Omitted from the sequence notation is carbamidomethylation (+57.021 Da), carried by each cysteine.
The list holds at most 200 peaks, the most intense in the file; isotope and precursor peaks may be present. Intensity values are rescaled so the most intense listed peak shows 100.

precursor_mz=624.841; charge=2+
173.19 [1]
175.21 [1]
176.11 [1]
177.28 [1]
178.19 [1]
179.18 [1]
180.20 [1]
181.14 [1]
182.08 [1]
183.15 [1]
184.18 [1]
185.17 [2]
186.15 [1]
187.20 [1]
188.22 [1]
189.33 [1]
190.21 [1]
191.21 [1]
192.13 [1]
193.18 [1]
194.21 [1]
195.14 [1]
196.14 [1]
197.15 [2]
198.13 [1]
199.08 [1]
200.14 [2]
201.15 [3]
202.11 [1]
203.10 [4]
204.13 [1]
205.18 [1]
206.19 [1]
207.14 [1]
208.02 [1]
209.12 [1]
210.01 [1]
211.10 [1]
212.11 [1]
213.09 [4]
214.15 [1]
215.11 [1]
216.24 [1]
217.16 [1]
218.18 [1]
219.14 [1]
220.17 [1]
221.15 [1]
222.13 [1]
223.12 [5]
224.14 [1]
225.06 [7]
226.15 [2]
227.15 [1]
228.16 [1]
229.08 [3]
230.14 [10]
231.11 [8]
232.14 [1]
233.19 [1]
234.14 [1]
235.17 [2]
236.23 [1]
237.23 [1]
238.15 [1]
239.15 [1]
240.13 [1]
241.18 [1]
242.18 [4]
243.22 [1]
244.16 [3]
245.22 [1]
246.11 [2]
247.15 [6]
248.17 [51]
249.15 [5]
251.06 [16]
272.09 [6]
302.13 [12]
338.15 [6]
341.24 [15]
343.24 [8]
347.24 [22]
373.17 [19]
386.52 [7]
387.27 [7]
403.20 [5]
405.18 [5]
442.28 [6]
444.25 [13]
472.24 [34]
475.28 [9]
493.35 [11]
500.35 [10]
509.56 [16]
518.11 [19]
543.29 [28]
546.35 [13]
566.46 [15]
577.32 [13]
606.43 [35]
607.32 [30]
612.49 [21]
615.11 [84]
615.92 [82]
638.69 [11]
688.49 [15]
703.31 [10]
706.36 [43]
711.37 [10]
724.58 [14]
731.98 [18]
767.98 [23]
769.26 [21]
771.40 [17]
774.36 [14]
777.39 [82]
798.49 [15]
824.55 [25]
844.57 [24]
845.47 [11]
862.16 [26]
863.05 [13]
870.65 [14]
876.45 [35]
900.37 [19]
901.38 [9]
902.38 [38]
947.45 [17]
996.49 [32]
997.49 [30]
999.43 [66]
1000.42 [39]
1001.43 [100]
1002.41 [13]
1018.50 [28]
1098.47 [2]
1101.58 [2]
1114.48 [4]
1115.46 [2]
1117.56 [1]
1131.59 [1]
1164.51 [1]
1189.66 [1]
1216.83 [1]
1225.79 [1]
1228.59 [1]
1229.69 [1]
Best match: MVAAVACAQVPK[Label:2H(4)]
Assignment confidence: confident
Formula: C53H89[2H]4N15O15S2
Calculated mass: 1247.6668 Da
Bonds covered: 10 of 11
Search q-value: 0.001
Species: Homo sapiens
Observed mass: 1247.667 Da
Peaks accounted for: y2 (248.17) | y3 (347.24) | y4 (475.28) | y5 (546.35) | y6 (706.36) | y7 (777.39) | y8 (876.45) | y9 (947.45) | y10 (1018.50) | b3 (302.13) | b4 (373.17) | b5 (472.24) | b6 (543.29) | b7 (703.31) | b8 (774.36) | b9 (902.38) | b10 (1001.43) | b11 (1098.47) | y2-H2O (230.14) | b2-H2O (213.09) | a2 (203.10) | a5 (444.25) | b10 13C (1002.41)

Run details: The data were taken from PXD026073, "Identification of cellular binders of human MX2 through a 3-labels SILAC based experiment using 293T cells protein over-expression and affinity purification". Source species: Homo sapiens. The study searches for cellular proteins that bind the interferon-induced antiviral protein MX2 in human 293T cells. Tagged MX2, MX1, the MX2 R11-13A mutant, GFP or GFP fused to the MX2 amino-terminal domain, or empty vector were over-expressed in cells labelled by 3-plex SILAC, affinity purified, pooled and compared by binding protein ratios. Digestion: trypsin. Measurements were performed with LTQ Orbitrap Velos as the instrument. Low-resolution MS/MS; allow 0.5 m/z on fragment masses.